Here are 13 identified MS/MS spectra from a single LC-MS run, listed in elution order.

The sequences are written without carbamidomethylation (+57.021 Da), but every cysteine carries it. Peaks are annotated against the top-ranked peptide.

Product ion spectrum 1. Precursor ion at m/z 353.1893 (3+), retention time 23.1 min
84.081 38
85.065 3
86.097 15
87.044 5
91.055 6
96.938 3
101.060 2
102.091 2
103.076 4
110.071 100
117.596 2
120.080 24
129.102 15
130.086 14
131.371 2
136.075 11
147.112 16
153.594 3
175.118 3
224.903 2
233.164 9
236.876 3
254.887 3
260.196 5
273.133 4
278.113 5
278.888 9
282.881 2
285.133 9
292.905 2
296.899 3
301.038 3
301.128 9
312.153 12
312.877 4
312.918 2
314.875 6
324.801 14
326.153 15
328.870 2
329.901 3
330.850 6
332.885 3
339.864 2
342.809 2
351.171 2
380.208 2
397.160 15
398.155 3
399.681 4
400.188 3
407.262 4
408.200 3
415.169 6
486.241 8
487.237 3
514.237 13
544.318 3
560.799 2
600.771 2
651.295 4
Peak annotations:
ion	m/z
immonium K-NH3	84.081
immonium L/I	86.097
immonium H	110.071
immonium F	120.080
y1-H2O	129.102
y1-NH3	130.086
immonium Y	136.075
y1	147.112
y2	260.196
a2	273.133
int(YN)	278.113
int(HF)	285.133
b2	301.128
b5 2+	326.153
b3-H2O	397.160
b6 2+	399.681
y3	407.262
b3	415.169
a4	486.241
b4	514.237
y4	544.318
b5	651.295
Likeliest peptide: HYNVHFIK
Estimated confidence: very strong, 99%
Could also be: -
Calculated monoisotopic mass: 1056.5505 Da
Organism: Nitrospira moscoviensis
Measured neutral mass: 1056.546 Da
Residues the ladder does not order: H1-Y2

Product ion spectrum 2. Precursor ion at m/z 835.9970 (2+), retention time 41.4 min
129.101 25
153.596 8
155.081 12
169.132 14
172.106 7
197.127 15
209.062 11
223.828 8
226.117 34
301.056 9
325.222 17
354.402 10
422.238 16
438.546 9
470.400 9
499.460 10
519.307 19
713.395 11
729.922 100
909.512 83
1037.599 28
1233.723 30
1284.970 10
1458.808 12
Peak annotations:
ion	m/z
int(PG)	155.081
int(VP-CO)	169.132
int(VP)	197.127
int(PGA)	226.117
int(PVK)	325.222
int(PGAPV)	422.238
y10 2+	519.307
y7	713.395
y15 2+	729.922
y9	909.512
y10	1037.599
y12	1233.723
Likeliest peptide: LVPGAPVKPVPAAEAVR
Estimated confidence: strong, 90%
Could also be: -
Calculated monoisotopic mass: 1669.9879 Da
Organism: Nitrospira moscoviensis
Measured neutral mass: 1669.979 Da
Residues the ladder does not order: L1-V2, P3-A5, P6-V7, P9-V10, P11-R17

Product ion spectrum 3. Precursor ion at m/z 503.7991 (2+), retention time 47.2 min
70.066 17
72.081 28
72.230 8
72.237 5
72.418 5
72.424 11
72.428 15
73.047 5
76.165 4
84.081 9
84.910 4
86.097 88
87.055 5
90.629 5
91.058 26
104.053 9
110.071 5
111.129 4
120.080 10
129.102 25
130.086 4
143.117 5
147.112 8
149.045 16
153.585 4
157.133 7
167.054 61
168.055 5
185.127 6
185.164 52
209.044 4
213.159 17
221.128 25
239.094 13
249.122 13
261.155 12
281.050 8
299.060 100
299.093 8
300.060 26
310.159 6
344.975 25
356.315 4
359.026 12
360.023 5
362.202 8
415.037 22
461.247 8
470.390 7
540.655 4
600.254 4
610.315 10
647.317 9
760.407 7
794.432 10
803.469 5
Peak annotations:
ion	m/z
immonium V	72.081
immonium K-NH3	84.081
immonium L/I	86.097
immonium N	87.055
immonium F	120.080
y1-H2O	129.102
y1-NH3	130.086
y1	147.112
a2	185.164
b2	213.159
y2	261.155
y3	362.202
y5	610.315
y7	794.432
Likeliest peptide: LVALTFTNK
Estimated confidence: very strong, 99%
Could also be: -
Calculated monoisotopic mass: 1005.5859 Da
Organism: Nitrospira moscoviensis
Measured neutral mass: 1005.584 Da
Residues the ladder does not order: L1-V2, A3-L4, T5-F6

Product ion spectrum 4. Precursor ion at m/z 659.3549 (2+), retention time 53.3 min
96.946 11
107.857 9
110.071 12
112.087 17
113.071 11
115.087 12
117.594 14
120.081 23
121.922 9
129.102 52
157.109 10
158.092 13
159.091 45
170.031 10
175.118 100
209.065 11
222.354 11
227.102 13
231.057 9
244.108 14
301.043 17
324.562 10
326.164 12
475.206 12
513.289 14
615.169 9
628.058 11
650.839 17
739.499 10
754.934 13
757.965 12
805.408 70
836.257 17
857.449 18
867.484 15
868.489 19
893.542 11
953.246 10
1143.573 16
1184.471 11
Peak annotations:
ion	m/z
immonium R-NH3	112.087
immonium F	120.081
y1-H2O	157.109
y1-NH3	158.092
immonium W	159.091
y1	175.118
int(GW)	244.108
b4	513.289
precursor-NH3 2+	650.839
y7	805.408
b8	867.484
b10	1143.573
Likeliest peptide: LGWRPAVSFER
Estimated confidence: strong, 90%
Could also be: -
Calculated monoisotopic mass: 1316.6990 Da
Organism: Nitrospira moscoviensis
Measured neutral mass: 1316.695 Da
Residues the ladder does not order: L1-R4, P5-S8, F9-E10

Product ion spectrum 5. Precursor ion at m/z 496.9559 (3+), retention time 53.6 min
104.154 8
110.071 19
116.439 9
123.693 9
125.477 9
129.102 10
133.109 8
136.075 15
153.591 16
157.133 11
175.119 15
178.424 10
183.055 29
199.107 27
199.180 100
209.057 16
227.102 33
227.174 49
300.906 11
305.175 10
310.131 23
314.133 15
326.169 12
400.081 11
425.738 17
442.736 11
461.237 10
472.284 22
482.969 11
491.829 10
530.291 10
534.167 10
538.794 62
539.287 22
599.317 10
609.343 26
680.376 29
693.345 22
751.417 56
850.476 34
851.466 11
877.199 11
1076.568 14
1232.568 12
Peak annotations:
ion	m/z
immonium H	110.071
y1	175.119
int(PE-CO)	199.107
a2	199.180
int(PE)	227.102
b2	227.174
y5 2+	305.175
int(SPE)	314.133
int(PEV)	326.169
y8 2+	425.738
y4	472.284
y10 2+	538.794
y5	609.343
y6	680.376
y7	751.417
y8	850.476
y10	1076.568
Likeliest peptide: LIVSPEVAAHLSPR
Estimated confidence: very strong, 99%
Could also be: -
Calculated monoisotopic mass: 1487.8460 Da
Organism: Nitrospira moscoviensis
Measured neutral mass: 1487.846 Da
Residues the ladder does not order: V3-S4, P5-E6, L11-P13

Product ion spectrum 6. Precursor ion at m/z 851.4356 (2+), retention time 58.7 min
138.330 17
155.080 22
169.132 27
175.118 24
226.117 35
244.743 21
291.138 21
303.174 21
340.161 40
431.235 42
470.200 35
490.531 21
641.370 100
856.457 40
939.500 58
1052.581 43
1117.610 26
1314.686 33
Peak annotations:
ion	m/z
int(PG)	155.080
a2	169.132
y1	175.118
int(QP)	226.117
y2	303.174
int(PGAN)	340.161
y3	431.235
y5	641.370
y7	856.457
y9-CH4SO	1052.581
Likeliest peptide: VPGANFLM[Oxidation]SQPIQQR
Estimated confidence: strong, 90%
Could also be: -
Calculated monoisotopic mass: 1700.8668 Da
Organism: Nitrospira moscoviensis
Measured neutral mass: 1700.857 Da
Residues the ladder does not order: V1-M8, S9-Q10, P11-I12

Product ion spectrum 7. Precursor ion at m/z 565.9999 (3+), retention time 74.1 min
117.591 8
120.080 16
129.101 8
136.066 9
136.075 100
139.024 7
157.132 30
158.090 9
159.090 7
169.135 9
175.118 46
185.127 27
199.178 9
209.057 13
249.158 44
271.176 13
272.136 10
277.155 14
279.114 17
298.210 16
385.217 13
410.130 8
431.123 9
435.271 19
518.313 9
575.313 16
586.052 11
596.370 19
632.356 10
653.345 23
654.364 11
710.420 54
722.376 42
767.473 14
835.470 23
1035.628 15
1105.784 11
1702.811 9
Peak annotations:
ion	m/z
immonium Y	136.075
y1-NH3	158.090
y1	175.118
a2	249.158
y2-NH3	272.136
b2	277.155
y3-NH3	385.217
y10 2+	518.313
y11 2+	596.370
y13 2+	710.420
y10	1035.628
Likeliest peptide: YLLDRPPLAAALINR
Estimated confidence: strong, 90%
Could also be: -
Calculated monoisotopic mass: 1694.9832 Da
Organism: Nitrospira moscoviensis
Measured neutral mass: 1694.978 Da
Residues the ladder does not order: Y1-L2, L3-D4, P6-N14
Probable co-eluting peptide: ALLLFETVAR (2+, m/z 566.84): b2 185.127, b3 298.210, y5 575.313, y6 722.376, y7 835.470

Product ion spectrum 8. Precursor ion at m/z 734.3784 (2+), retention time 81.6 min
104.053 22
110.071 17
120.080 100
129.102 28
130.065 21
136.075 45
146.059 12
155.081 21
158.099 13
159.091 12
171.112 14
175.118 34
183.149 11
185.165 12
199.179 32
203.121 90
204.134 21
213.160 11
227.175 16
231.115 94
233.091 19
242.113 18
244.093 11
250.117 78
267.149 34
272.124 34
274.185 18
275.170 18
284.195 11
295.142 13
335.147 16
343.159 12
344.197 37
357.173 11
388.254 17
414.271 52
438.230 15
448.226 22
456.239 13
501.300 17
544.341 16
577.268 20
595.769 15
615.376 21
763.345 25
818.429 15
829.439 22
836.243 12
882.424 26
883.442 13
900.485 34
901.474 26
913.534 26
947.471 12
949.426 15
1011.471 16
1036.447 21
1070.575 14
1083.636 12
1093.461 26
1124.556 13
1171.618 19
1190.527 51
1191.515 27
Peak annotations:
ion	m/z
immonium M	104.053
immonium F	120.080
y1-H2O	129.102
a2	203.121
y2	204.134
b2	231.115
b3	344.197
y4	414.271
y5	501.300
y8-CH4SO	818.429
y8	882.424
y9-CH4SO	947.471
y9	1011.471
y10	1124.556
Likeliest peptide: MVLLEFSM[Oxidation]SPLGK
Estimated confidence: very strong, 99%
Could also be: -
Calculated monoisotopic mass: 1466.7513 Da
Organism: Nitrospira moscoviensis
Measured neutral mass: 1466.742 Da
Residues the ladder does not order: M1-V2, F6-M8, P10-L11, G12-K13
Probable co-eluting peptide: GDVLAVAQVAGVLGAK (2+, m/z 734.43): b3 272.124, y3 275.170, y4 388.254, b5 456.239, y6 544.341, y7 615.376, y10 913.534

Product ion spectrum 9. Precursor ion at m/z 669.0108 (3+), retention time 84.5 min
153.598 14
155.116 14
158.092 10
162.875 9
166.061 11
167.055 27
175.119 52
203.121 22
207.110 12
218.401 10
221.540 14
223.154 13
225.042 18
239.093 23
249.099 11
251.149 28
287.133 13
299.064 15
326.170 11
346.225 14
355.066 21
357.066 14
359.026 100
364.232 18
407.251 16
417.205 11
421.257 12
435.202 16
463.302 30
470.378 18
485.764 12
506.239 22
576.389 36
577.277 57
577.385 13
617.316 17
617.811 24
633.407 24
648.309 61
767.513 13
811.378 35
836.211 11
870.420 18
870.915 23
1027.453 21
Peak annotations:
ion	m/z
y1-NH3	158.092
y1	175.119
a2	223.154
b2	251.149
y2-NH3	287.133
b3-H2O	346.225
b3	364.232
b8-H2O 2+	407.251
y3	435.202
b4	463.302
y4	506.239
b5	576.389
y5	577.277
b6	633.407
y6	648.309
y7	811.378
y9	1027.453
Likeliest peptide: HLLVIGPTFSEYAAAMER
Estimated confidence: very strong, 99%
Could also be: -
Calculated monoisotopic mass: 2004.0139 Da
Organism: Nitrospira moscoviensis
Measured neutral mass: 2004.011 Da
Residues the ladder does not order: H1-L2, P7-F9, S10-E11, M16-E17

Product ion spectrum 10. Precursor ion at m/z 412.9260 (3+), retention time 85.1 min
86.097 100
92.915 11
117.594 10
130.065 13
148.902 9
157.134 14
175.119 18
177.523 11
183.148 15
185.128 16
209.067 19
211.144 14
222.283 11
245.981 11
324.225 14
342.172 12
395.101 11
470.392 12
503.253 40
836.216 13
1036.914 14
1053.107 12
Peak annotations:
ion	m/z
immonium L/I	86.097
a2	157.134
y1	175.119
int(LP-CO)	183.148
b2	185.128
int(LP)	211.144
y5	503.253
Likeliest peptide: ALLPILLGAAER
Estimated confidence: strong, 90%
Could also be: -
Calculated monoisotopic mass: 1235.7602 Da
Organism: Nitrospira moscoviensis
Measured neutral mass: 1235.756 Da
Residues the ladder does not order: A1-L2, L3-L7, G8-E11

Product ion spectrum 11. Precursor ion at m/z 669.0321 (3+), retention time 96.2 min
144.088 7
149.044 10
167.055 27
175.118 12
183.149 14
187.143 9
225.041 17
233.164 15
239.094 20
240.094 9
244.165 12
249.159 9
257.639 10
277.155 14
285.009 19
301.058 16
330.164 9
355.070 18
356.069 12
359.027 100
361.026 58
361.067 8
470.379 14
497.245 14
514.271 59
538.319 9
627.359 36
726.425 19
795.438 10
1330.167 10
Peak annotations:
ion	m/z
y1	175.118
a2	249.159
y4 2+	257.639
b2	277.155
int(TID)	330.164
y4-NH3	497.245
y4	514.271
y5	627.359
y6	726.425
Likeliest peptide: IYGGPLTTTIDFVLPNQR
Estimated confidence: strong, 90%
Could also be: -
Calculated monoisotopic mass: 2004.0680 Da
Organism: Nitrospira moscoviensis
Measured neutral mass: 2004.074 Da
Residues the ladder does not order: I1-Y2, G3-F12, P15-Q17

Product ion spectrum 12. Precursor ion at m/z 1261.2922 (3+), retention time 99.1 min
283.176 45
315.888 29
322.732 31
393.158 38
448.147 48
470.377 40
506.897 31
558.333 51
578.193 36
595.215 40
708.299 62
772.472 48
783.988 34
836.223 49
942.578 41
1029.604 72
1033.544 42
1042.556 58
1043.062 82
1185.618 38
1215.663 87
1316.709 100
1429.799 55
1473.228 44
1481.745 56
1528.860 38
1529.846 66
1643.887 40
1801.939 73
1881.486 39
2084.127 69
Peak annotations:
ion	m/z
int(PGK)	283.176
int(NMF)	393.158
int(SDNM)	448.147
y5	558.333
b6	708.299
y10	1029.604
y21 2+	1042.556
y21 2+ isotope	1043.062
y12	1215.663
y13	1316.709
y14	1429.799
y15	1528.860
y16	1643.887
y21	2084.127
Likeliest peptide: ISDNMFLGANNAFSSEPGKGTDVLTGESGLTIAQIAR
Estimated confidence: strong, 90%
Could also be: -
Calculated monoisotopic mass: 3780.8629 Da
Organism: Nitrospira moscoviensis
Measured neutral mass: 3780.855 Da
Residues the ladder does not order: I1-F6, L7-E16, P17-T21, G26-E27, S28-I32, A33-R37

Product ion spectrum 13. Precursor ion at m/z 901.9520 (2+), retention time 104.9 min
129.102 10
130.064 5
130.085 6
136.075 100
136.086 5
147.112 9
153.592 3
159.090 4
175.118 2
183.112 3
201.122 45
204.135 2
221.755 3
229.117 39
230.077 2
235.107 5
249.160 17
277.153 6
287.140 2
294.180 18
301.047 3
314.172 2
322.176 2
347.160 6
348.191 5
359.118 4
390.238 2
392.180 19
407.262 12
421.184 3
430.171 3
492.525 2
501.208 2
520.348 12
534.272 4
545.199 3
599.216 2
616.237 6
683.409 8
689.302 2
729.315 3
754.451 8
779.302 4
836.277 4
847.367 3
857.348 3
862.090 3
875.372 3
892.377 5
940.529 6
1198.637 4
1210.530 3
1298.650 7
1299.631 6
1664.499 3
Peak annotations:
ion	m/z
y1-H2O	129.102
y1-NH3	130.085
immonium Y	136.075
y1	147.112
immonium W	159.090
a2	201.122
b2	229.117
int(DN)	230.077
int(AY)	235.107
y2-NH3	277.153
y2	294.180
int(AYL)	348.191
int(DNE)	359.118
y3-NH3	390.238
b3	392.180
y3	407.262
int(WAY)	421.184
int(NEW)	430.171
int(NEWA)	501.208
y4	520.348
int(WAYL)	534.272
int(DNEW)	545.199
y5	683.409
y6	754.451
y7	940.529
y10	1298.650
Likeliest peptide: DLYIDNEWAYLLFK
Estimated confidence: very strong, 99%
Could also be: -
Calculated monoisotopic mass: 1801.8927 Da
Organism: Nitrospira moscoviensis
Measured neutral mass: 1801.889 Da
Residues the ladder does not order: D1-L2, D5-E7

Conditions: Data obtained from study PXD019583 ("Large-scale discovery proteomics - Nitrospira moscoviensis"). This one is from Nitrospira moscoviensis. Experimental condition: run type: fraction series; strain: M-1; genome: NZ_CP011801.1; material: cells; medium: NOB mineral salts medium with nitrite; setting: membrane bioreactor, steady state; extract: soluble protein fraction, high pH reversed-phase fractionated; fraction: high pH fraction 7. The proteins had been digested by trypsin. Measurements were performed with Q Exactive as the instrument.